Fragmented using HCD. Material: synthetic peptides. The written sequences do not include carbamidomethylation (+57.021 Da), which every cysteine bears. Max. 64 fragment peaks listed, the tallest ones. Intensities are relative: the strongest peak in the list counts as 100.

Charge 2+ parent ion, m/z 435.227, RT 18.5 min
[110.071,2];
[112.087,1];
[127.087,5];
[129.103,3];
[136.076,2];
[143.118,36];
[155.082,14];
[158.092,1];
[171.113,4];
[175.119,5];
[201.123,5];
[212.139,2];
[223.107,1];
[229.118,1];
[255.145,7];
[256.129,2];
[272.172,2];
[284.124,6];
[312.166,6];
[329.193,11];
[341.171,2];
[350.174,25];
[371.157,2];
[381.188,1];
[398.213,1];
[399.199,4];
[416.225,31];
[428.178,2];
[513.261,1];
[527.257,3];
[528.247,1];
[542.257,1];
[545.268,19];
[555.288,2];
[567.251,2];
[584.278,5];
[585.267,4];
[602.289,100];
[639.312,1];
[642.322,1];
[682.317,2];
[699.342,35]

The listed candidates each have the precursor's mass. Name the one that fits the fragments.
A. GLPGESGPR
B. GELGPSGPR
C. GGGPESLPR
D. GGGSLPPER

Which one? A, GLPGESGPR. Matched b and y ions by option: 9 for A, 4 for B, 2 for C and 1 for D.

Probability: 0.99
Ion assignments: 602.29 = y6, 143.12 = a2, 699.34 = y7, 416.23 = y4, 350.17 = y7^2, 545.27 = y5, 155.08 = internal PG, 329.19 = y3, 255.15 = y2-NH3, 284.12 = internal PGE, 312.17 = y3-NH3, 127.09 = internal PG-CO, 175.12 = y1, 584.28 = y6-H2O, 399.20 = y4-NH3, 585.27 = y6-NH3, 171.11 = b2, 527.26 = y5-H2O, 682.32 = y7-NH3, 272.17 = y2, 341.17 = y7-H2O^2, 371.16 = internal PGES, 428.18 = internal PGESG, 528.25 = y5-NH3, 112.09 = immonium R-NH3, 158.09 = y1-NH3, 398.21 = y4-H2O